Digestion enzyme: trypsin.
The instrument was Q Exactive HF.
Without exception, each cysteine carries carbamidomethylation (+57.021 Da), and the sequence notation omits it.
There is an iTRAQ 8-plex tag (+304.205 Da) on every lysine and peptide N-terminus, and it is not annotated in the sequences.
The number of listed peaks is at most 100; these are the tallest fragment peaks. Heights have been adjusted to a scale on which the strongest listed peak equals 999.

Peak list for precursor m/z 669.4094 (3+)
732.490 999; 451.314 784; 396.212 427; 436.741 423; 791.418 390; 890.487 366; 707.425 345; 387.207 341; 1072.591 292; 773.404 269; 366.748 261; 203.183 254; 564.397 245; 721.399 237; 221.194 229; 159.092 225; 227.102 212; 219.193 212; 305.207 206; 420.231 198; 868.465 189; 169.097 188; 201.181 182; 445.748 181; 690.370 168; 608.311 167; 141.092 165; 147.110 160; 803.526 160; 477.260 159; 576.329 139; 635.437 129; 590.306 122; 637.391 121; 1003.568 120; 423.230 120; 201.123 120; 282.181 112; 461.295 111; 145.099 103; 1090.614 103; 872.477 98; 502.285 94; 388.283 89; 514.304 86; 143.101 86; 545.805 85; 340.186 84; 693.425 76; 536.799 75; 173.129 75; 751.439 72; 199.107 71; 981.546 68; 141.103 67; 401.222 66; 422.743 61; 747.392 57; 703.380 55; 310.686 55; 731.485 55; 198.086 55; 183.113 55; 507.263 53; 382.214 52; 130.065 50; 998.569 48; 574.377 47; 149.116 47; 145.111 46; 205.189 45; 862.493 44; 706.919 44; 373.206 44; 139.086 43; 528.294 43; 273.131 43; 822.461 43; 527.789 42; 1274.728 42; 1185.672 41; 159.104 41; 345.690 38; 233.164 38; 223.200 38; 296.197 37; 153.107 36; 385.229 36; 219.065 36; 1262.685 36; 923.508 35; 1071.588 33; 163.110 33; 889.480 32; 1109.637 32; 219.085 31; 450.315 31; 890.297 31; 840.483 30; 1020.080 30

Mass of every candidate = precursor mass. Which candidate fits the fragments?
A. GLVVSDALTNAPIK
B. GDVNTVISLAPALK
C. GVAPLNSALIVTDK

The answer is GDVNTVISLAPALK, option B. The b and y ions that match come to 6 for A, 14 for B and 2 for C.

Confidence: 99%
Explained peaks:
m/z 282.181: int LAP
m/z 366.748: y4 2+
m/z 451.314: y1
m/z 477.260: b2
m/z 564.397: y2
m/z 576.329: b3
m/z 635.437: y3
m/z 690.370: b4
m/z 707.425: y11-NH3 2+
m/z 732.490: y4
m/z 773.404: b5-H2O
m/z 791.418: b5
m/z 803.526: y5
m/z 862.493: a6
m/z 872.477: b6-H2O
m/z 890.487: b6
m/z 1003.568: b7
m/z 1072.591: b8-H2O
m/z 1090.614: b8
m/z 1185.672: b9-H2O
m/z 1274.728: b10